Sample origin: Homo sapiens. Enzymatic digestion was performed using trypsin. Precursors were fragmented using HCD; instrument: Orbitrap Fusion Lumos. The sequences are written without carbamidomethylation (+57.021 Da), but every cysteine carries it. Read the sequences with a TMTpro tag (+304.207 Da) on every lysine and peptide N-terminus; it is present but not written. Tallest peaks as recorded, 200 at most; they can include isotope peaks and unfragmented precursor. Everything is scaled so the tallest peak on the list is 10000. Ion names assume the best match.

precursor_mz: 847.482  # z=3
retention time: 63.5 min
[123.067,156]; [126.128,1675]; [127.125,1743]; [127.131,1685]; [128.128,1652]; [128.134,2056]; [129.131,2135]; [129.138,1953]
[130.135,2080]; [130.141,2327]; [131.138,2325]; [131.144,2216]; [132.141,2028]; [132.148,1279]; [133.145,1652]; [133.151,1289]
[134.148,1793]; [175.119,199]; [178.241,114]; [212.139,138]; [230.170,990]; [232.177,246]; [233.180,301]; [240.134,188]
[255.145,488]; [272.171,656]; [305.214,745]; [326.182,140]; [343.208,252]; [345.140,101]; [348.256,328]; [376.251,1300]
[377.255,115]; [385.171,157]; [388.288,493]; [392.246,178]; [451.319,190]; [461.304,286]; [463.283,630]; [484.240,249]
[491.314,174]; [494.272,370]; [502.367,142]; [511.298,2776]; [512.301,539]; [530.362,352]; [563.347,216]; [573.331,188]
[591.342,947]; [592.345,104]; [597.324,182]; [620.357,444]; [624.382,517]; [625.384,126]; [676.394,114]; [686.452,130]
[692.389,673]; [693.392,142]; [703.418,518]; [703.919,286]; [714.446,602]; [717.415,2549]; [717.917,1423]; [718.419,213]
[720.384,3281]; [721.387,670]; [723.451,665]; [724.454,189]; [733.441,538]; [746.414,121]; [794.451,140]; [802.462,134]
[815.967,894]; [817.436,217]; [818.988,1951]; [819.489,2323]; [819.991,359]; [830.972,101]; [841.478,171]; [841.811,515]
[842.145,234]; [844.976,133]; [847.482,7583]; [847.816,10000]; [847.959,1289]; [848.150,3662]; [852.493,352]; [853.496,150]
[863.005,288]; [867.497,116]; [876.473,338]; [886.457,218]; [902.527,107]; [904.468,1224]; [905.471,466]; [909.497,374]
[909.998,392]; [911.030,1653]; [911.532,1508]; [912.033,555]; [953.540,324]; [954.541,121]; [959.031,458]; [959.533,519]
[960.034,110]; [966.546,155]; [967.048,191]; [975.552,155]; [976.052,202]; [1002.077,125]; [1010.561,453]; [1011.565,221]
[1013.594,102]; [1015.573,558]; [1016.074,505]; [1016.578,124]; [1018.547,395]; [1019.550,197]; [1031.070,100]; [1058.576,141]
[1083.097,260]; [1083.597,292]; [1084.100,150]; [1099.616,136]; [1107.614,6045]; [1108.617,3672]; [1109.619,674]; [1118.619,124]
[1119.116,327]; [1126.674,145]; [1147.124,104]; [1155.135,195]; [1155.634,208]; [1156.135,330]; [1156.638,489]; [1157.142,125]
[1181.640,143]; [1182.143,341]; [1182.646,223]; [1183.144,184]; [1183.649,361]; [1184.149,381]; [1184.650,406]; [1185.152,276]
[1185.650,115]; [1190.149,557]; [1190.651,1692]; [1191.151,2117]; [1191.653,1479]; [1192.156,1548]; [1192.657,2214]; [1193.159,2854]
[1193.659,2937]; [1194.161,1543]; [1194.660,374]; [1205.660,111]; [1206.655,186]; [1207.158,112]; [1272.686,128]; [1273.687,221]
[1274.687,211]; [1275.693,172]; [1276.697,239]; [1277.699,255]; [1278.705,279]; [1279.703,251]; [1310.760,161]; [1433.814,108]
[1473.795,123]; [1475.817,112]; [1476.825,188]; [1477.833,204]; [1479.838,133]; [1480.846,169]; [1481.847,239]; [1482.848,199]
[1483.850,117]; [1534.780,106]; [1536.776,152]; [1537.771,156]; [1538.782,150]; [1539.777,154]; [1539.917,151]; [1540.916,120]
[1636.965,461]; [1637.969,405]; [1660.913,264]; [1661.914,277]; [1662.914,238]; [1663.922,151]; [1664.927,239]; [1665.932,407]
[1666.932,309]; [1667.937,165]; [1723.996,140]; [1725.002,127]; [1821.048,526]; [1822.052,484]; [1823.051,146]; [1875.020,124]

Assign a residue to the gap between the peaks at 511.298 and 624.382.
The interval measures 113.084 and matches leucine or isoleucine (L/I), residue mass 113.084.

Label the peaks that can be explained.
[(175.119, "y1"), (272.171, "y2"), (343.208, "y3"), (511.298, "y5"), (624.382, "y6"), (723.451, "y7"), (852.493, "y8"), (953.540, "y9"), (1010.561, "y10"), (1107.614, "y11"), (1539.917, "y12"), (1636.965, "y13"), (818.988, "y13^2"), (1723.996, "y14"), (1821.048, "y15"), (911.030, "y15^2"), (975.552, "y16^2"), (693.392, "y17^3"), (1083.097, "y18^2"), (376.251, "b1"), (463.283, "b2"), (591.342, "b3"), (720.384, "b4"), (817.436, "b5"), (904.468, "b6"), (1433.814, "b8"), (717.415, "b8^2"), (794.451, "b10^2"), (844.976, "b11^2"), (909.497, "b12^2"), (959.031, "b13^2"), (1015.573, "b14^2"), (1099.616, "b16^2"), (255.145, "y2-NH3"), (326.182, "y3-NH3"), (494.272, "y5-NH3"), (966.546, "y16-H2O^2"), (1031.070, "y17-NH3^2"), (573.331, "b3-H2O"), (886.457, "b6-H2O"), (348.256, "a1"), (563.347, "a3"), (692.389, "a4"), (876.473, "a6"), (841.478, "precursor-H2O^3"), (841.811, "precursor-NH3^3"), (847.482, "precursor^3"), (240.134, "internal PAA"), (345.140, "internal SQE"), (385.171, "internal PGTE"), (484.240, "internal PGTEV"), (502.367, "internal PK-CO"), (530.362, "internal PK"), (597.324, "internal PGTEVI"), (714.446, "internal PSPK"), (305.214, "whole tag"), (126.128, "reporter"), (127.125, "reporter"), (127.131, "reporter"), (128.128, "reporter"), (128.134, "reporter"), (129.131, "reporter"), (129.138, "reporter"), (130.135, "reporter"), (130.141, "reporter"), (131.138, "reporter"), (131.144, "reporter"), (132.141, "reporter"), (132.148, "reporter"), (133.145, "reporter"), (133.151, "reporter"), (134.148, "reporter"), (377.255, "b1 M+1"), (512.301, "y5 M+1"), (592.345, "b3 M+1"), (625.384, "y6 M+1"), (717.917, "b8^2 M+1"), (718.419, "b8^2 M+2"), (721.387, "b4 M+1"), (724.454, "y7 M+1"), (819.489, "y13^2 M+1"), (819.991, "y13^2 M+2"), (842.145, "precursor-NH3^3 M+1"), (847.816, "precursor^3 M+1"), (848.150, "precursor^3 M+2"), (853.496, "y8 M+1"), (905.471, "b6 M+1"), (909.998, "b12^2 M+1"), (911.532, "y15^2 M+1"), (912.033, "y15^2 M+2"), (954.541, "y9 M+1"), (959.533, "b13^2 M+1"), (960.034, "b13^2 M+2"), (967.048, "y16-H2O^2 M+1"), (976.052, "y16^2 M+1"), (1011.565, "y10 M+1"), (1016.074, "b14^2 M+1"), (1016.578, "b14^2 M+2"), (1083.597, "y18^2 M+1"), (1084.100, "y18^2 M+2"), (1108.617, "y11 M+1"), (1109.619, "y11 M+2"), (1540.916, "y12 M+1"), (1637.969, "y13 M+1"), (1725.002, "y14 M+1"), (1822.052, "y15 M+1"), (1823.051, "y15 M+2")]

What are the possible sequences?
{"ASQEPSPKPGTEVIPAAPR": "confident"}